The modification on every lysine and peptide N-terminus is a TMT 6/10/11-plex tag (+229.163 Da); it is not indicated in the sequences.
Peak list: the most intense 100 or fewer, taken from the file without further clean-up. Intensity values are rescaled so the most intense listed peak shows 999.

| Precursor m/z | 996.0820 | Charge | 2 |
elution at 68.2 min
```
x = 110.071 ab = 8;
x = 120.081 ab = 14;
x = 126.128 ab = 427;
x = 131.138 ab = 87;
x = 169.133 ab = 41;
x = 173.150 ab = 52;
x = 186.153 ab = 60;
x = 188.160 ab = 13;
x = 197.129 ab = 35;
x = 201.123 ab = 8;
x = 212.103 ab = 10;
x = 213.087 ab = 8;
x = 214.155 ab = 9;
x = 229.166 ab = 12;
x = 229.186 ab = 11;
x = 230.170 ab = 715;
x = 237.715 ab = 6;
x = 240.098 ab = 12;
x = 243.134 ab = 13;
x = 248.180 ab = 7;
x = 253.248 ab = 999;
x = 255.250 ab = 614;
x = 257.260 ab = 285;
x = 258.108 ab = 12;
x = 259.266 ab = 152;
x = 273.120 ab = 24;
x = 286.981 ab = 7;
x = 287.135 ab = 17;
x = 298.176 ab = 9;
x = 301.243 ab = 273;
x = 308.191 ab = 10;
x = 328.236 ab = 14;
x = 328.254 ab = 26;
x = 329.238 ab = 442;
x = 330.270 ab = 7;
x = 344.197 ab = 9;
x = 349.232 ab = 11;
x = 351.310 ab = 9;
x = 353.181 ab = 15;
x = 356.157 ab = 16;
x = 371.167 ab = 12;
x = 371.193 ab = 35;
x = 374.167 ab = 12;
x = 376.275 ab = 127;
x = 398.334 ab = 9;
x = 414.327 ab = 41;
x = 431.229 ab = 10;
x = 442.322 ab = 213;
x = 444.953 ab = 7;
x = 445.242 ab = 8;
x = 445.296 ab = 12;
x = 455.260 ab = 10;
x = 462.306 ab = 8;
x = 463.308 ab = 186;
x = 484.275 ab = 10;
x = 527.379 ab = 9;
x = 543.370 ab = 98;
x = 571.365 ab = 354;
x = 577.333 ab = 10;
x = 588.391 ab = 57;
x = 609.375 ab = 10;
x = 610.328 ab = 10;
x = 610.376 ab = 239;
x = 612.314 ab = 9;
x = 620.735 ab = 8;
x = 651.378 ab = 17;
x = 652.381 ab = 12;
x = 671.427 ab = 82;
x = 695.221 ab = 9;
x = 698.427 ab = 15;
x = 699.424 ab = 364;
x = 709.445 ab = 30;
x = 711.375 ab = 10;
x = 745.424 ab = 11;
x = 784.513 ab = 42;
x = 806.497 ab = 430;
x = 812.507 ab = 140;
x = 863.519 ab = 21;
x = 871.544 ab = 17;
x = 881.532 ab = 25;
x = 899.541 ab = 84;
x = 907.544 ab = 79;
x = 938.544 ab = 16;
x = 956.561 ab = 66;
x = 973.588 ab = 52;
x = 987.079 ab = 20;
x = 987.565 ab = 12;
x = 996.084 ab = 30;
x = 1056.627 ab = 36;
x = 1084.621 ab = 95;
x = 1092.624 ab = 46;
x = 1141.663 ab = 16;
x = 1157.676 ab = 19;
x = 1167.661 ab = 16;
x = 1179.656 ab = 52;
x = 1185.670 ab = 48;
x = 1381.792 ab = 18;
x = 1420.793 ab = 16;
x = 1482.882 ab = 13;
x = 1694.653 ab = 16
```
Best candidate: VLEQLSGQTPVFSK (confident, 99%)
PTMs: only the fixed ones; Molecular formula: C85[13C]8H153N19[15N]2O26; Monoisotopic mass: 1990.1505 Da; Precursor mass error: -0.5 ppm; Share of listed intensity explained: 66%; Cleavages seen: 13 of 13; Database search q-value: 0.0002
Fragment ions:
376.275  y1
463.308  y2
610.376  y3
709.445  y4
806.497  y5
907.544  y6
1092.624  y8
1179.656  y9
1420.793  y11
329.238  b1
442.322  b2
571.365  b3
699.424  b4
812.507  b5
899.541  b6
956.561  b7
1084.621  b8
1185.670  b9
1381.792  b11
445.296  y2-H2O
881.532  b6-H2O
938.544  b7-H2O
1167.661  b9-H2O
301.243  a1
414.327  a2
543.370  a3
671.427  a4
784.513  a5
871.544  a6
1056.627  a8
1157.676  a9
987.079  prec-H2O(2+)
987.565  prec-NH3(2+)
996.084  prec(2+)
169.133  internal PV-CO
197.129  internal PV
201.123  internal LS
240.098  internal EQ-H2O
243.134  internal LE
258.108  internal EQ
273.120  internal SGQ
287.135  internal GQT
298.176  internal TPV
344.197  internal PVF
353.181  internal LEQ-H2O
371.193  internal LEQ
374.167  internal SGQT
431.229  internal PVFS
445.242  internal TPVF
484.275  internal LEQL
120.081  F immonium
230.170  cleaved tag
126.128  reporter ion
131.138  reporter ion

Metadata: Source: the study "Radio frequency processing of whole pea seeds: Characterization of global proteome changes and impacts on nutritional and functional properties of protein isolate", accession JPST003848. The specimen is from Lathyrus oleraceus subsp. oleraceus. Sample details: material: seed protein isolate. The sample was digested using trypsin. What were the spectra measured on? Q Exactive.